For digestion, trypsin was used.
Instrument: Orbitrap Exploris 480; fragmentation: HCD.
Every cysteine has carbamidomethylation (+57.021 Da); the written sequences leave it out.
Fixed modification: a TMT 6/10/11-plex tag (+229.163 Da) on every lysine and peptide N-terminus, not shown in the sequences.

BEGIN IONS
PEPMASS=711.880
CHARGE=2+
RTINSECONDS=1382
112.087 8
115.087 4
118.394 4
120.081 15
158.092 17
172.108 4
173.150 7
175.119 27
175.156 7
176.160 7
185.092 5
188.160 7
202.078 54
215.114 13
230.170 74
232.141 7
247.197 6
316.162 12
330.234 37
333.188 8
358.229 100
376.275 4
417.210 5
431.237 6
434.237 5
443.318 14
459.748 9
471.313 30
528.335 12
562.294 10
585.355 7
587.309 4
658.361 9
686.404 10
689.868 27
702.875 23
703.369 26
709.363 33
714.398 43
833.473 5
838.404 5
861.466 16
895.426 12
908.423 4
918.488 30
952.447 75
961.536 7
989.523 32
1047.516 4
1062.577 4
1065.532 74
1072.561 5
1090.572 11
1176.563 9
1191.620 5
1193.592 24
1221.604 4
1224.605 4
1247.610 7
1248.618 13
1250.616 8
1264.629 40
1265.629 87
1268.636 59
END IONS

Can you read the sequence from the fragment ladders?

For precursor m/z 711.880 and charge 2+: neutral mass 1421.745 Da.

With water plus a proton (19.018) as the starting point, the y ladder from the C-terminus reads:
y1 175.119: +156.101 = R
y2 232.141: +57.022 = G
y3 333.188: +101.047 = T
y4 434.237: +101.049 = T
y? 562.294: +128.057 = possibly Q, or A + G
y? 709.363: +147.069 = F
y? 838.404: +129.041 = E
y? 895.426: +57.022 = G
y? 952.447: +57.021 = G
y? 1065.532: +113.085 = L/I
Last y ion to whole peptide (MH+): 357.22 = Q with the terminal +229.16

b ladder, starting at 1.007 for a proton, read from the N-terminus:
b1 358.229: +357.222 = Q with the terminal +229.16
b2 471.313: +113.084 = L/I
b3 528.335: +57.022 = G
b4 585.355: +57.020 = G
b5 714.398: +129.043 = E
b6 861.466: +147.068 = F
b7 918.488: +57.022 = G
b8 989.523: +71.035 = A
b9 1090.572: +101.049 = T
b10 1191.620: +101.048 = T
Remaining mass between the last b ion and MH+ - H2O: 213.12 = possibly G + R, or N + V

The peptide assignment is QIGGEFGATTGR, for which the calculated mass is 1421.747 Da. The masses do not tell L from I, so that choice is not read from the ladders.

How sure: 0.99
Ions assigned:
  358.229 b1+
  952.447 y10+
  1065.532 y11+
  230.170 tag ion
  714.398 b5+
  330.234 a1+
  709.363 y7+
  989.523 b8+
  918.488 b7+
  471.313 b2+
  175.119 y1+
  703.369 precursor-NH3++
  702.875 precursor-H2O++
  158.092 y1-NH3+
  861.466 b6+
  120.081 Imm-F
  443.318 a2+
  215.114 y2-NH3+
  895.426 y9+
  316.162 y3-NH3+
  528.335 b3+
  1090.572 b9+
  562.294 y6+
  686.404 a5+
  333.188 y3+
  112.087 Imm-R-NH3
  232.141 y2+
  585.355 b4+
  961.536 a8+
  838.404 y8+
  417.210 y4-NH3+
  833.473 a6+
  1191.620 b10+
  434.237 y4+
  1072.561 b9-H2O+
  1062.577 a9+
  1047.516 y11-H2O+